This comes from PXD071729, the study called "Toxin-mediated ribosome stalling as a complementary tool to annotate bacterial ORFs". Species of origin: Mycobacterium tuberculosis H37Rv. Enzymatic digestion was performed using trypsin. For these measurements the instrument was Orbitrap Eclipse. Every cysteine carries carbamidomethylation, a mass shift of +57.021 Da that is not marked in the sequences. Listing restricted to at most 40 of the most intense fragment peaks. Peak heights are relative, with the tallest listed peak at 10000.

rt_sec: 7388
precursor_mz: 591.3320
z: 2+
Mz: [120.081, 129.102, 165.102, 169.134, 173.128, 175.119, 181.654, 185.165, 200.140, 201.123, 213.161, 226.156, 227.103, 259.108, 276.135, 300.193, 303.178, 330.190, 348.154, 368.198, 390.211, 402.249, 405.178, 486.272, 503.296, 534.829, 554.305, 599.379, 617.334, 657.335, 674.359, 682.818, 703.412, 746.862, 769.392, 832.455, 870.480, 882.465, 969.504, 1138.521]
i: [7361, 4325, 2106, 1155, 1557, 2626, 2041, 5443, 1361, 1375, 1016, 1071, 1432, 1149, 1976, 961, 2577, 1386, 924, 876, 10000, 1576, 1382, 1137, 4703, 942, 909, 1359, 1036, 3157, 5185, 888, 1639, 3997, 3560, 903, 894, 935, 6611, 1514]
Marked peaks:
imm F	120.081
y1-H2O	129.102
a2	185.165
b2	213.161
internal GAF	276.135
b3	300.193
internal AFE	348.154
internal GAFE	405.178
y7	769.392
b9-H2O	870.480
y8	882.465
y9	969.504
Potential peptides:
- IVSIGAFEAFK | fairly high
Elemental formula: C57H88N12O15 | Monoisotopic mass: 1180.6492 Da | Precursor mass error: +0.2 ppm | Backbone bonds with an ion: 3 of 10 | Protein match: S-adenosylmethionine-dependent methyltransferase UmaA (umaA, Q6MX39) | Position in protein: 132-142 | Neutral mass: 1180.649 Da | Residues the ladder does not order: I1-V2, G5-K11